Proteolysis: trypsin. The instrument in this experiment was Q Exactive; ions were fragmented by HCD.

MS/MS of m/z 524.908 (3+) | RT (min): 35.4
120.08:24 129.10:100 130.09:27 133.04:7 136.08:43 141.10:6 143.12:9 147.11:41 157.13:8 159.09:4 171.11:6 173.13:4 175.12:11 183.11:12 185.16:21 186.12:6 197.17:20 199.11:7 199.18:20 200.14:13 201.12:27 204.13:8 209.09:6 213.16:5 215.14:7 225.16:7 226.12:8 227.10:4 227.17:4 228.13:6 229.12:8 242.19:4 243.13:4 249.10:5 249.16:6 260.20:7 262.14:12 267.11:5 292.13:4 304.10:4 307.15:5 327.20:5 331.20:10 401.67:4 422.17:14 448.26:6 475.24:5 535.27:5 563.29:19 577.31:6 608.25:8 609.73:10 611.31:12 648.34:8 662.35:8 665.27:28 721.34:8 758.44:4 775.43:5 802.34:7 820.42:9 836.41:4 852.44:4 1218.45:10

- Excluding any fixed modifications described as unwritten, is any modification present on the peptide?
  Yes. Present: carbamidomethylation on C11.

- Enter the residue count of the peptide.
  A total of 13 residues.

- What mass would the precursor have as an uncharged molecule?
  First m/z − 1.00728, then × 3: 1571.702 Da.

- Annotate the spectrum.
  147.11,y(1)
262.14,y(2)
422.17,y(3)
608.25,y(4)
665.27,y(5)
802.34,y(6)
401.67,y(6)^2+
1218.45,y(10)
609.73,y(10)^2+
242.19,b(2)
129.10,y(1)-H2O
130.09,y(1)-NH3
225.16,b(2)-NH3
133.04,imm. C(cam)
159.09,imm. W

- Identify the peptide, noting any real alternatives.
  KLIGDDEHGWC(cam)DK (prob. 0.99)

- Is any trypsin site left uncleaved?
  After K1; 1 in total.

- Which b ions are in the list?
  b2.

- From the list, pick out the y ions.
  y1, y2, y3, y4, y5, y6 and y10.

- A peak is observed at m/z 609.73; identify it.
  At m/z 609.73 the ion is y(10)^2+, which denotes the last 10 residues (GDDEHGWCDK), charge 2+.